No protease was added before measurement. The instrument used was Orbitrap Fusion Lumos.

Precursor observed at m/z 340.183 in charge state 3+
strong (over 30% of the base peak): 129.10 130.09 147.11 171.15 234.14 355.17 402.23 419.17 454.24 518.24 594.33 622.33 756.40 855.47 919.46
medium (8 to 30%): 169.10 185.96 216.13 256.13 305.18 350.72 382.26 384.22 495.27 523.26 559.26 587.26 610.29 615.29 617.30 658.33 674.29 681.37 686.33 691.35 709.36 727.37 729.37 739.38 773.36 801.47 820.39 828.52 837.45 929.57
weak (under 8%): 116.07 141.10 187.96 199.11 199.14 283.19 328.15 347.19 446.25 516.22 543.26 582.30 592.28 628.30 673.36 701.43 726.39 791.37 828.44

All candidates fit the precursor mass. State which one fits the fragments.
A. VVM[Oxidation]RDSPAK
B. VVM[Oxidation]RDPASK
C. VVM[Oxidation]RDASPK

Selected: B, VVM[Oxidation]RDPASK.

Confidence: 99%
Matched peaks: y4 at 402.23; internal VM[Oxidation]RD at 518.24; y8-CH4SO at 855.47; y2 at 234.14; y1-H2O at 129.10; y7-CH4SO at 756.40; a2 at 171.15; internal M[Oxidation]RD at 419.17; y1 at 147.11; y8 at 919.46; y1-NH3 at 130.09; y7 at 820.39; y2-H2O at 216.13; y3 at 305.18; internal PAS at 256.13; y4-H2O at 384.22; b5 at 617.30; b2 at 199.14; internal M[Oxidation]RDP at 516.22; y6 at 673.36